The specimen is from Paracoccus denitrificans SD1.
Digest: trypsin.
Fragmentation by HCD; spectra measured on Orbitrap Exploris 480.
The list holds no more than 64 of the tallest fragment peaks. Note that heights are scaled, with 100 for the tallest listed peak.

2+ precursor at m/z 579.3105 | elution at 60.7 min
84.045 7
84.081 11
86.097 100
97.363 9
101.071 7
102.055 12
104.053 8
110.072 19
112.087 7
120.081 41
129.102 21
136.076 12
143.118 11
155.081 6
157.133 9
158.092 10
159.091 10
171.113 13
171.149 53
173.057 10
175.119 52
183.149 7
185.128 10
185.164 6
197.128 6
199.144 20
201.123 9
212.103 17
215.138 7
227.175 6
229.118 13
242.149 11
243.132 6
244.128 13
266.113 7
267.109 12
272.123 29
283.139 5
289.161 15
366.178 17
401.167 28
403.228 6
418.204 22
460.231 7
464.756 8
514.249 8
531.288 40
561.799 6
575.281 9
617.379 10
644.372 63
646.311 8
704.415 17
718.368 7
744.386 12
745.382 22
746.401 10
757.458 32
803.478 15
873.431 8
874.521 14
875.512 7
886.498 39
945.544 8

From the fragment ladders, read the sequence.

In neutral form, the 2+ precursor at m/z 579.3105 has a mass of 1156.606 Da.

The y-ion series, read from the C-terminus, with a start of 19.018 (water plus a proton):
y1 175.119: +156.101 = R
y(n) 289.161: +114.042 = a mass that would fit N, or G + G
y(n) 418.204: +129.043 = E
y(n) 531.288: +113.084 = L/I
y(n) 644.372: +113.084 = L/I
y(n) 757.458: +113.086 = L/I
y(n) 886.498: +129.040 = E
Step from the last y ion to MH+: 271.12 = possibly D + R

From the N-terminus, the b series, with one proton (1.007) as its origin:
b2 173.057: +172.050 = possibly D + G
b3 272.123: +99.066 = V
b4 401.167: +129.044 = E
b5 514.249: +113.082 = L/I

Sequence with mass gaps: {172.050}VELLLE{114.042}R. I and L are not distinguished.

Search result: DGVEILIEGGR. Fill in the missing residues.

DG weighs 172.048, for the gap of 172.050.
GG weighs 114.043, for the gap of 114.042.
Total: 1156.609 Da calculated, 1156.606 Da from the precursor.

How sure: 99%
Peak annotations:
84.05 → E-H2O immonium
86.10 → L/I immonium
102.06 → E immonium
112.09 → R-NH3 immonium
158.09 → y1-NH3+
173.06 → b2+
175.12 → y1+
201.12 → int(VE-CO)
215.14 → int(EI-CO)
227.18 → int(IL)
229.12 → int(VE)
243.13 → int(EI)
244.13 → a3+
272.12 → b3+
289.16 → y3+
401.17 → b4+
418.20 → y4+
514.25 → b5+
531.29 → y5+
644.37 → y6+
757.46 → y7+
886.50 → y8+